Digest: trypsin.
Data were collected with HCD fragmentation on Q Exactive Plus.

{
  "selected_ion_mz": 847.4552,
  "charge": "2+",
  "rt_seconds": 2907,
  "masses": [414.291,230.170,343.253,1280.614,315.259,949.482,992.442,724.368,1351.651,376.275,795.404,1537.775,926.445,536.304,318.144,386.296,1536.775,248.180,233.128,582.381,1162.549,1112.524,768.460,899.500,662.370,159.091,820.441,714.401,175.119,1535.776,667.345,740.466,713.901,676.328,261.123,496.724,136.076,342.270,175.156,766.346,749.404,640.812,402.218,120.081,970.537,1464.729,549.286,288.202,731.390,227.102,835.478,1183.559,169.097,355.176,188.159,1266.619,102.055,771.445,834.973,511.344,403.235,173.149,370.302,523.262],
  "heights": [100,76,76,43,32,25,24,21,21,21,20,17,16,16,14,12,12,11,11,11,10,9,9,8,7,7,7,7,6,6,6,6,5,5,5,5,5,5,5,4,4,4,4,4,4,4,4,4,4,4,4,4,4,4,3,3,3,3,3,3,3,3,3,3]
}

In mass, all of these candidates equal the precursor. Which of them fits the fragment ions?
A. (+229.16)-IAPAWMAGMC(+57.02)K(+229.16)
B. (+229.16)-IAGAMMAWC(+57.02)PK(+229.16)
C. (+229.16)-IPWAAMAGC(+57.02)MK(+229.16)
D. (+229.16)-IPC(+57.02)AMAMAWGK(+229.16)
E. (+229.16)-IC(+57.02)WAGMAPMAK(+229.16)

The answer is A. Matched b and y ions stand at 19 for A, 7 for B, 11 for C, 4 for D and 4 for E.

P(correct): 0.99
Identified fragments:
ion	m/z
imm(W)	159.091
int(AP)	169.097
whole tag	230.170
a1	315.259
b1	343.253
int(PAW)	355.176
y1	376.275
a2	386.296
b2	414.291
b3	511.344
y2	536.304
b4	582.381
y9²⁺	640.812
y3	667.345
y10²⁺	676.328
y4	724.368
a5	740.466
b5	768.460
y5	795.404
b6	899.500
y6	926.445
b7	970.537
y7	1112.524
y8	1183.559
y9	1280.614
y10	1351.651